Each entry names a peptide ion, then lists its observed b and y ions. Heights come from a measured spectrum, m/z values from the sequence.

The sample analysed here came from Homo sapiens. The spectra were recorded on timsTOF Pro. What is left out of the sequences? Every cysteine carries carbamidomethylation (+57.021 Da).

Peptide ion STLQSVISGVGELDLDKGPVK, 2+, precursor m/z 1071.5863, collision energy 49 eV
1. 302.171 ... 100 = b3+
2. 343.234 ... 27 = y3+
3. 400.255 ... 55 = y4+
4. 430.230 ... 77 = b4+
5. 517.262 ... 53 = b5+
6. 528.350 ... 78 = y5+
7. 616.330 ... 15 = b6+
8. 643.377 ... 50 = y6+
9. 729.414 ... 89 = b7+
10. 756.461 ... 62 = y7+
11. 816.446 ... 11 = b8+
12. 871.488 ... 76 = y8+
13. 873.468 ... 50 = b9+
14. 972.536 ... 48 = b10+
15. 984.572 ... 56 = y9+
16. 1029.557 ... 62 = b11+
17. 1170.636 ... 45 = y11+
18. 1269.705 ... 31 = y12+
19. 1326.726 ... 26 = y13+
20. 1413.758 ... 50 = y14+
21. 1526.842 ... 12 = y15+

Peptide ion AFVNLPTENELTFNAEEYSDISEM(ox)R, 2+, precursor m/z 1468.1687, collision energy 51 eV
1. 318.181 ... 46 = b3+
2. 432.224 ... 53 = b4+
3. 451.197 ... 65 = y3+
4. 538.229 ... 100 = y4+
5. 545.308 ... 70 = b5+
6. 651.313 ... 31 = y5+
7. 766.340 ... 43 = y6+
8. 853.372 ... 55 = y7+
9. 1016.435 ... 55 = y8+
10. 1115.537 ... 39 = b10+
11. 1145.478 ... 29 = y9+
12. 1228.621 ... 37 = b11+
13. 1329.668 ... 11 = b12+
14. 1345.558 ... 48 = y11+
15. 1459.601 ... 51 = y12+
16. 1476.737 ... 28 = b13+

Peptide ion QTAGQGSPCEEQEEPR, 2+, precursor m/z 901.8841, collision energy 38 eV
1. 486.231 ... 100 = b5+
2. 630.284 ... 69 = b7+
3. 658.315 ... 42 = y5+
4. 787.358 ... 69 = y6+
5. 887.368 ... 11 = b9+
6. 916.401 ... 35 = y7+
7. 1145.453 ... 12 = b11+
8. 1173.484 ... 26 = y9+
9. 1260.516 ... 59 = y10+
10. 1317.538 ... 34 = y11+

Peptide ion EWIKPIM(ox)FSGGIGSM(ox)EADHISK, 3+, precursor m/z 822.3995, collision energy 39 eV
1. 234.145 ... 61 = y2+
2. 316.129 ... 84 = b2+
3. 429.213 ... 77 = b3+
4. 457.744 ... 100 = b7++
5. 484.288 ... 41 = y4+
6. 545.745 ... 66 = y10++
7. 557.308 ... 54 = b4+
8. 599.315 ... 11 = y5+
9. 602.287 ... 46 = y11++
10. 630.798 ... 46 = y12++
11. 631.816 ... 35 = b11++
12. 670.352 ... 42 = y6+
13. 776.359 ... 51 = y15++
14. 799.394 ... 28 = y7+
15. 849.877 ... 45 = y16++
16. 946.430 ... 51 = y8+
17. 1018.993 ... 29 = y19++
18. 1033.462 ... 24 = y9+
19. 1061.549 ... 20 = b8+
20. 1075.535 ... 26 = y20++
21. 1090.483 ... 30 = y10+
22. 1203.567 ... 25 = y11+
23. 1205.602 ... 53 = b10+
24. 1262.624 ... 46 = b11+
25. 1317.610 ... 44 = y13+
26. 1404.642 ... 23 = y14+
27. 1432.729 ... 23 = b13+

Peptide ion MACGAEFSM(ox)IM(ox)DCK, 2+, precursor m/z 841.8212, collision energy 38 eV
1. 203.085 ... 37 = b2+
2. 307.143 ... 54 = y2+
3. 363.116 ... 28 = b3+
4. 420.137 ... 100 = b4+
5. 422.170 ... 25 = y3+
6. 491.174 ... 82 = b5+
7. 569.206 ... 48 = y4+
8. 620.217 ... 37 = b6+
9. 682.290 ... 18 = y5+
10. 767.285 ... 6 = b7+
11. 829.325 ... 15 = y6+
12. 854.317 ... 23 = b8+
13. 916.357 ... 79 = y7+
14. 1001.353 ... 23 = b9+
15. 1063.426 ... 30 = y8+
16. 1114.437 ... 48 = b10+
17. 1192.468 ... 27 = y9+
18. 1261.472 ... 25 = b11+
19. 1263.505 ... 28 = y10+
20. 1320.527 ... 30 = y11+
21. 1480.557 ... 30 = y12+

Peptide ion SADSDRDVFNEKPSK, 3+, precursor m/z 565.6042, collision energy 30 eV
1. 234.145 ... 24 = y2+
2. 331.198 ... 69 = y3+
3. 423.683 ... 17 = b8++
4. 425.227 ... 17 = y7++
5. 459.293 ... 39 = y4+
6. 554.239 ... 27 = b10++
7. 588.335 ... 28 = y5+
8. 610.325 ... 8 = y10++
9. 632.263 ... 17 = b6+
10. 667.839 ... 38 = y11++
11. 682.807 ... 33 = b12++
12. 702.378 ... 36 = y6+
13. 711.355 ... 43 = y12++
14. 731.334 ... 28 = b13++
15. 747.290 ... 46 = b7+
16. 768.868 ... 100 = y13++
17. 804.387 ... 21 = y14++
18. 846.359 ... 29 = b8+
19. 849.446 ... 18 = y7+
20. 993.427 ... 11 = b9+
21. 1063.542 ... 23 = y9+
22. 1107.470 ... 4 = b10+

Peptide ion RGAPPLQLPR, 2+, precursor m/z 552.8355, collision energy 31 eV
1. 513.314 ... 96 = y4+
2. 592.357 ... 100 = b6+
3. 720.415 ... 26 = b7+
4. 723.451 ... 62 = y6+
5. 820.504 ... 31 = y7+
6. 833.499 ... 88 = b8+
7. 891.541 ... 31 = y8+
8. 948.562 ... 63 = y9+

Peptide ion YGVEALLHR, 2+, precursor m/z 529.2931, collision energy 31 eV
1. 221.092 ... 22 = b2+
2. 312.178 ... 22 = y2+
3. 320.160 ... 6 = b3+
4. 425.262 ... 28 = y3+
5. 449.203 ... 20 = b4+
6. 520.240 ... 25 = b5+
7. 538.346 ... 40 = y4+
8. 609.383 ... 54 = y5+
9. 633.324 ... 15 = b6+
10. 738.426 ... 100 = y6+
11. 746.408 ... 17 = b7+
12. 837.494 ... 18 = y7+
13. 894.516 ... 40 = y8+

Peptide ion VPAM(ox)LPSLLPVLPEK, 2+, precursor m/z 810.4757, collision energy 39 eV
1. 197.128 ... 51 = b2+
2. 268.166 ... 46 = b3+
3. 373.208 ... 70 = y3+
4. 415.201 ... 90 = b4+
5. 486.292 ... 33 = y4+
6. 528.285 ... 100 = b5+
7. 585.361 ... 26 = y5+
8. 625.338 ... 24 = b6+
9. 682.413 ... 70 = y6+
10. 712.370 ... 36 = b7+
11. 795.497 ... 52 = y7+
12. 825.454 ... 24 = b8+
13. 908.582 ... 44 = y8+
14. 938.538 ... 55 = b9+
15. 995.614 ... 9 = y9+
16. 1035.591 ... 36 = b10+
17. 1092.666 ... 55 = y10+
18. 1134.659 ... 40 = b11+
19. 1205.750 ... 59 = y11+
20. 1247.743 ... 40 = b12+